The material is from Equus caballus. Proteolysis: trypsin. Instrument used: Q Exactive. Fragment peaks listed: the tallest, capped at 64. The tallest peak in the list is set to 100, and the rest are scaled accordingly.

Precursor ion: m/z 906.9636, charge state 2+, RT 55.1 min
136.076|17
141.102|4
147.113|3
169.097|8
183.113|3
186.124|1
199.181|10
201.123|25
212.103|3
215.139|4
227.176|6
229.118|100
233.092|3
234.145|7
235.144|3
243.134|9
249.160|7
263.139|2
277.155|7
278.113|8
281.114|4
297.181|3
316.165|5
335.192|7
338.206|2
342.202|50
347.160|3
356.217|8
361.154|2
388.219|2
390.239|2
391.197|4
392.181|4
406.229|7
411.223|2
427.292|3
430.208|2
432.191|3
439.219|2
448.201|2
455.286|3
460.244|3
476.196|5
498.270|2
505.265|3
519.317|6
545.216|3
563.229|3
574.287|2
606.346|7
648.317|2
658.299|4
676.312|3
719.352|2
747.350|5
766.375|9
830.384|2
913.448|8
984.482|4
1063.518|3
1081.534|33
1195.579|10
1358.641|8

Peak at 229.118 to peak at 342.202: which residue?
The gap is 113.084, which matches leucine or isoleucine (L/I), residue mass 113.084.

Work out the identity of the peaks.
{"y1": 147.113, "y2": 234.145, "y3": 335.192, "y4": 406.229, "y5": 519.317, "y6": 606.346, "y7": 766.375, "y8": 913.448, "y9": 984.482, "y10": 1081.534, "y11": 1195.579, "y12": 1358.641, "b2": 229.118, "b3": 342.202, "b4": 455.286, "y4-H2O": 388.219, "y10-H2O": 1063.518, "a2": 201.123, "a4": 427.292, "int PA-CO": 141.102, "int PA": 169.097, "int LL-CO": 199.181, "int NP": 212.103, "int EL-CO": 215.139, "int LL": 227.176, "int EL": 243.134, "int LY-CO": 249.160, "int LY": 277.155, "int YN": 278.113, "int PAF": 316.165, "int ELL-H2O": 338.206, "int ELL": 356.217, "int C(cam)SL": 361.154, "int LLY": 390.239, "int LYN": 391.197, "int NPAF": 430.208, "int C(cam)SLA": 432.191, "int PAFC(cam)": 476.196, "int PAFC(cam)S": 563.229, "int PAFC(cam)SL": 676.312, "Y immonium": 136.076}

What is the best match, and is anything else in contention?
VELLYNPAFC(cam)SLATSK
Confidence in the match: 99%
Competing matches: n/a

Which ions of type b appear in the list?
b2, b3 and b4.